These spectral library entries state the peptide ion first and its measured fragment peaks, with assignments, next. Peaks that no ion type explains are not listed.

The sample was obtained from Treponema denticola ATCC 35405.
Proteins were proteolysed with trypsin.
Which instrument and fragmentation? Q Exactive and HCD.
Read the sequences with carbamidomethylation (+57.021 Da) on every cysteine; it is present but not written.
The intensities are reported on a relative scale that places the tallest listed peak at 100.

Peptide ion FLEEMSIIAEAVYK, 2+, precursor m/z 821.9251
120.0811=100 = immonium F
129.1024=25 = y1-H2O
130.0865=8 = y1-NH3
136.0758=24 = immonium Y
143.1181=5 = AV-CO internal
147.1131=16 = y1
171.1131=5 = AV internal
173.1288=5 = SI-CO internal
185.1288=6 = IA internal
201.0875=6 = AE internal
201.1237=8 = SI internal
215.1391=8 = LE-CO internal
233.1651=58 = a2
241.0820=7 = EE-H2O internal
243.1338=11 = LE internal
259.0921=12 = EE internal
261.1599=26 = b2
272.1244=10 = AEA internal
310.1765=18 = y2
314.1699=5 = IAE internal
371.1922=5 = AEAV internal
372.1781=6 = LEE internal
385.2068=7 = IAEA internal
390.2028=7 = b3
409.2465=6 = y3
480.2824=9 = y4
609.3270=5 = y5
680.3633=9 = y6
793.4512=9 = y7
993.5643=6 = y9
Confidence: almost certain

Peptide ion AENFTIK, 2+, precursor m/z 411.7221
120.0811=62 = immonium F
129.1024=83 = y1-H2O
130.0865=43 = y1-NH3
147.1130=75 = y1
173.0923=100 = a2
187.1445=23 = TI-CO internal
197.1281=7 = TI-H2O internal
201.0871=31 = b2
215.1392=6 = TI internal
221.1290=15 = FT-CO internal
226.0819=8 = EN-H2O internal
231.1127=6 = FT-H2O internal
234.1236=24 = NF-CO internal
244.0927=12 = EN internal
249.1235=8 = FT internal
260.1971=33 = y2
262.1187=42 = NF internal
345.1556=60 = NFT-H2O internal
361.2440=24 = y3
363.1664=18 = NFT internal
508.3133=12 = y4
622.3560=22 = y5
Confidence: almost certain

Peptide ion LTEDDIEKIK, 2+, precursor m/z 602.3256
129.1025=100 = y1-H2O
130.0864=22 = y1-NH3
147.1131=30 = y1
187.1443=33 = a2
197.1287=17 = b2-H2O
215.1391=19 = b2
242.1869=7 = y2-H2O
260.1969=12 = y2
360.1044=11 = EDD internal
371.2291=7 = IEK internal
388.2923=14 = y3
461.1524=8 = TEDD internal
473.1883=10 = EDDI internal
517.3348=12 = y4
630.4198=9 = y5
745.4486=9 = y6
860.4736=17 = y7
989.5162=15 = y8
1090.5612=11 = y9
Confidence: almost certain